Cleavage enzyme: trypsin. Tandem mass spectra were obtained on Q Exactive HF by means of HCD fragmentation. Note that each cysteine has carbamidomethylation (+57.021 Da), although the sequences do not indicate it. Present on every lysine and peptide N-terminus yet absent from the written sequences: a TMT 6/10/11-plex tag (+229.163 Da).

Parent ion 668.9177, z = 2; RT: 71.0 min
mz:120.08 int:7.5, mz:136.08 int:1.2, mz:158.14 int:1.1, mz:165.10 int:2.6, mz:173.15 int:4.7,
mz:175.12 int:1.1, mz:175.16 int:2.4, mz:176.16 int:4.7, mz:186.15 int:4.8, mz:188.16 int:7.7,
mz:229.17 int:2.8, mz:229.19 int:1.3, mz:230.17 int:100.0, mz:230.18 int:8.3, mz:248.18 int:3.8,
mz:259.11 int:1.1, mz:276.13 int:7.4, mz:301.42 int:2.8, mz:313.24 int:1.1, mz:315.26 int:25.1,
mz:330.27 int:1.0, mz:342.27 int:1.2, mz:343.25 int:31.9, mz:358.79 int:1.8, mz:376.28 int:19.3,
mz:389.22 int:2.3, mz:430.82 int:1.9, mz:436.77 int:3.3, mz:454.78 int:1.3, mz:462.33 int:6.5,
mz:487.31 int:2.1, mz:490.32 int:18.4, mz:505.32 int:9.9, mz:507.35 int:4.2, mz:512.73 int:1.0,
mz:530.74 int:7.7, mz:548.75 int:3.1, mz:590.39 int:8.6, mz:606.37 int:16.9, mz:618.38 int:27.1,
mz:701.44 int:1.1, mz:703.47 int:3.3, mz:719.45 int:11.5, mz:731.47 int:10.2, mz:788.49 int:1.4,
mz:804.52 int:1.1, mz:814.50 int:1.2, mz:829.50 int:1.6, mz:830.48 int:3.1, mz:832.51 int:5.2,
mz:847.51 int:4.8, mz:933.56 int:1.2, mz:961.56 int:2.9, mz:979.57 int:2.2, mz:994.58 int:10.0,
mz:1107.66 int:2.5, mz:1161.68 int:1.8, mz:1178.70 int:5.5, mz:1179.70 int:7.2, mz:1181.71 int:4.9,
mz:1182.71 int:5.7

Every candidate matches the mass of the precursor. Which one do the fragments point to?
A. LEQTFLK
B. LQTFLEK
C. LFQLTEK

Choice C (LFQLTEK).

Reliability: 0.99
Matched peaks:
Imm-F	120.08
whole tag	230.17
internal-FQ	276.13
a1	315.26
b1	343.25
y1	376.28
internal-FQL	389.22
a2	462.33
y2-H2O	487.31
b2	490.32
y2	505.32
a3	590.39
y3	606.37
b3	618.38
y4-H2O	701.44
a4	703.47
y4	719.45
b4	731.47
a5	804.52
b5-H2O	814.50
y5-H2O	829.50
y5-NH3	830.48
b5	832.51
y5	847.51
a6	933.56
b6	961.56
y6	994.58